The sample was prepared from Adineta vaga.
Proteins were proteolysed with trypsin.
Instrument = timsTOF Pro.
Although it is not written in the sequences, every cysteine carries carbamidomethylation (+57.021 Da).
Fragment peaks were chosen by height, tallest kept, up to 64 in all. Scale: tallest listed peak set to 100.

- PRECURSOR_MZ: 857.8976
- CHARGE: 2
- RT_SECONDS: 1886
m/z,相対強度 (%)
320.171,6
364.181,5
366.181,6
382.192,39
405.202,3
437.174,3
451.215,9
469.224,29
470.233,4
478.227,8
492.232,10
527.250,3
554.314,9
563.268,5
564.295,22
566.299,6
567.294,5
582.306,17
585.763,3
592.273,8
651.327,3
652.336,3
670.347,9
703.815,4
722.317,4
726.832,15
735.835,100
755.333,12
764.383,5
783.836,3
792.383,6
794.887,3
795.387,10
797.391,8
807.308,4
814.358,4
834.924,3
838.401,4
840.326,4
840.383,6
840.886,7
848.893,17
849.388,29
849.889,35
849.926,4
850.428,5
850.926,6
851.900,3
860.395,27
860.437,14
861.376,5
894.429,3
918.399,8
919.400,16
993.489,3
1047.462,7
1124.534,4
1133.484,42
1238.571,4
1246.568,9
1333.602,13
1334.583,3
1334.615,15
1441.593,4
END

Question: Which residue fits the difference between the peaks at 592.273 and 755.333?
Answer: Delta = 163.060; match: tyrosine (Y) (residue mass 163.063).

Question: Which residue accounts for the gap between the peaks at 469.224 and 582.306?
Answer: Spacing 113.082 -> leucine or isoleucine (L/I), residue mass 113.084.

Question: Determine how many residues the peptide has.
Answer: 14 residues long.

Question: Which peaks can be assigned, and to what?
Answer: y12^2 (735.835) | y9 (1133.484) | b3 (382.192) | precursor-NH3^2 13C (849.889) | precursor-NH3^2 (849.388) | b4 (469.224) | b5-H2O (564.295) | b5 (582.306) | precursor-H2O^2 (848.893) | y12-H2O^2 (726.832) | y11 13C (1334.615) | y11 (1333.602) | y6 (755.333) | a5 (554.314) | y10 (1246.568) | b4-H2O (451.215) | y4 (478.227) | y5 (592.273) | y7 (918.399) | b7 (797.391) | y13^2 (792.383) | b3-H2O (364.181) | b6-H2O (651.327)

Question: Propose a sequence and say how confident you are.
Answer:
1) MIHSISQYYNSSER (99%)

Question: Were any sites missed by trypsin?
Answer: Zero missed sites.

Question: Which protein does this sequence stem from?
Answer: AAA+ ATPase domain-containing protein (EDS130_LOCUS8074, A0A813XL64, Adineta ricciae), residues 411 to 424 (other genes whose proteins hold it: 3).

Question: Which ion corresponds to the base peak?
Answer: m/z 735.835 is y12^2: the last 12 residues (HSISQYYNSSER), charge 2+.

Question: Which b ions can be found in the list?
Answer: b3, b4, b5 and b7.